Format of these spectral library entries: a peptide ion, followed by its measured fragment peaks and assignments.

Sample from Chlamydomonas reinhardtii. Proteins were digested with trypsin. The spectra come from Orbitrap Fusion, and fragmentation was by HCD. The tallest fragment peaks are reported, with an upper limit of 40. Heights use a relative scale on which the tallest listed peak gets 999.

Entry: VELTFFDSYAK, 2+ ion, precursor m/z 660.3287
[120.081, 147] immonium F
[136.076, 65] immonium Y
[147.113, 78] y1
[173.478, 77]
[173.483, 999]
[174.116, 61]
[185.165, 167]
[201.123, 410] a2
[213.160, 80]
[215.139, 149] int LT
[229.118, 667] b2
[319.172, 115]
[342.202, 78] b3
[375.056, 102]
[381.213, 70] y3
[468.245, 66] y4
[531.255, 58]
[583.272, 115] y5
[681.860, 76]
[702.413, 78]
[730.340, 320] y6
[746.379, 111]
[789.897, 102]
[790.398, 117]
[793.383, 94]
[805.391, 57]
[807.325, 62]
[825.416, 218]
[877.408, 288] y7
[882.929, 395]
[906.469, 115]
[918.477, 100]
[939.972, 68]
[956.768, 61]
[978.456, 411] y8
[1036.522, 62]
[1091.541, 347] y9
[1112.003, 60]
[1141.980, 57]
[1181.570, 58]
Estimated confidence: very strong